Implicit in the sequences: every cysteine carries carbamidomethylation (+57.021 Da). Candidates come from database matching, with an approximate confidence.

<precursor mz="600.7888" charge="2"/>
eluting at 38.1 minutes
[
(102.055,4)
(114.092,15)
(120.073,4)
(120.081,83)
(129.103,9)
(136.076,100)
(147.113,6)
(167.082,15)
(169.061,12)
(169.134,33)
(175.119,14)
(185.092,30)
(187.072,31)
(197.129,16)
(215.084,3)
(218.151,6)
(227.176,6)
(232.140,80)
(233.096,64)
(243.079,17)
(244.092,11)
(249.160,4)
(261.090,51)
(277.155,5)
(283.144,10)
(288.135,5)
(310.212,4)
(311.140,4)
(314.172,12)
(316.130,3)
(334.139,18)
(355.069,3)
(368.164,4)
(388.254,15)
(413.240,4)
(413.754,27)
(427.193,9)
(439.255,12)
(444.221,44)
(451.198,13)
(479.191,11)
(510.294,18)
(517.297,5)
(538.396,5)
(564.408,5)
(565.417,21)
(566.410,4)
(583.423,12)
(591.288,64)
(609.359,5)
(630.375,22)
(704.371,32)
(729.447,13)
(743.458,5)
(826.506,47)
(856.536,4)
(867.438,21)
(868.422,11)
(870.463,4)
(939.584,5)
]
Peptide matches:
* EGFYLFPDGR (very high)
Mods: none; Monoisotopic mass: 1199.5611 Da; Precursor mass error: +1.6 ppm; Explained intensity: 49%; Bonds covered: 7 of 9; Protein match: E3 ubiquitin-protein ligase CBL (CBL, P22681); Order not shown by the fragments: E1-G2, P7-D8
Marked peaks:
[
(102.055,4) = a1
(114.092,15) = unassigned
(120.073,4) = unassigned
(120.081,83) = imm. F
(129.103,9) = unassigned
(136.076,100) = imm. Y
(147.113,6) = unassigned
(167.082,15) = unassigned
(169.061,12) = b2-H2O
(169.134,33) = unassigned
(175.119,14) = y1
(185.092,30) = unassigned
(187.072,31) = b2
(197.129,16) = unassigned
(215.084,3) = unassigned
(218.151,6) = unassigned
(227.176,6) = unassigned
(232.140,80) = y2
(233.096,64) = unassigned
(243.079,17) = unassigned
(244.092,11) = unassigned
(249.160,4) = internal YL-CO
(261.090,51) = unassigned
(277.155,5) = internal YL
(283.144,10) = internal FY-CO
(288.135,5) = unassigned
(310.212,4) = unassigned
(311.140,4) = internal FY
(314.172,12) = unassigned
(316.130,3) = b3-H2O
(334.139,18) = b3
(355.069,3) = unassigned
(368.164,4) = unassigned
(388.254,15) = unassigned
(413.240,4) = unassigned
(413.754,27) = unassigned
(427.193,9) = y4-NH3
(439.255,12) = unassigned
(444.221,44) = y4
(451.198,13) = unassigned
(479.191,11) = b4-H2O
(510.294,18) = unassigned
(517.297,5) = unassigned
(538.396,5) = unassigned
(564.408,5) = unassigned
(565.417,21) = unassigned
(566.410,4) = unassigned
(583.423,12) = unassigned
(591.288,64) = y5
(609.359,5) = unassigned
(630.375,22) = unassigned
(704.371,32) = y6
(729.447,13) = unassigned
(743.458,5) = unassigned
(826.506,47) = unassigned
(856.536,4) = unassigned
(867.438,21) = y7
(868.422,11) = unassigned
(870.463,4) = unassigned
(939.584,5) = unassigned
]

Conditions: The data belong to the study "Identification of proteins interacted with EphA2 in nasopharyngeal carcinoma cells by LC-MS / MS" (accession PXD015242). Organism: Homo sapiens. Experimental condition: strain: 5-8F nasopharyngeal carcinoma cell line; material: cell lysate; health: nasopharyngeal carcinoma; extract: anti-EphA2 co-immunoprecipitate, SDS-PAGE in-gel tryptic digest. Digest: trypsin. How were the spectra acquired? On Q Exactive, using HCD.